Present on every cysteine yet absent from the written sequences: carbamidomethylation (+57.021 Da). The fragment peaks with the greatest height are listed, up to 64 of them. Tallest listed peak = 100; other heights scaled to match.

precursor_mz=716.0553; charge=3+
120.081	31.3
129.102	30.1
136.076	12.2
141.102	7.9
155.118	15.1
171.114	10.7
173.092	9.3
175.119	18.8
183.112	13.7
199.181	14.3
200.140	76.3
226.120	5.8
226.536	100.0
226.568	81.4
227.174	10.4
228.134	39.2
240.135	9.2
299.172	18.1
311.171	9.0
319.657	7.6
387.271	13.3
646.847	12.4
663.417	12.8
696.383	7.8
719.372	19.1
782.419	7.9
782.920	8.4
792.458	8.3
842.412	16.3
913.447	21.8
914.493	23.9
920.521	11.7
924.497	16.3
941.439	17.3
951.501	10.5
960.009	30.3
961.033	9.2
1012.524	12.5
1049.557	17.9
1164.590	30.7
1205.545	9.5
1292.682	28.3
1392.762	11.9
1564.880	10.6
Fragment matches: immonium Y (136.076), int GL (171.114), int TA (173.092), y1 (175.119), a2 (200.140), b2 (228.134), b3 (299.172), y3 (387.271), y10²⁺ (646.847), y5 (663.417), y11²⁺ (696.383), y13²⁺ (782.419), y13²⁺ iso1 (782.920), y6 (792.458), y7 (920.521), y16²⁺ (924.497), y17-NH3²⁺ (951.501), y17²⁺ (960.009), y8 (1049.557), y9 (1164.590), y10 (1292.682)
Proposed sequence: NLANGLTAVKDEQEYIVIR
Conf.: firm
Mods: none | Elemental formula: C94H156N26O31 | Calculated mass: 2145.1430 Da | Precursor error: +0.5 ppm | Share of listed intensity explained: 45% | Cleavages seen: 12 of 18 | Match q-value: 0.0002 | Protein: GOLD domain-containing protein (FOMPIDRAFT_1153922, S8EV47) | Location: 110-128 | Order not shown by the fragments: N1-L2, N4-L6, T7-A8, Y15-I16, V17-I18

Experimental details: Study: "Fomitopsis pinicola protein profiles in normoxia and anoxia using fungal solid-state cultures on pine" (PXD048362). In terms of species, the sample is from Fomitopsis pinicola. Cleavage enzyme: trypsin. Note that the instrument was Orbitrap Exploris 480.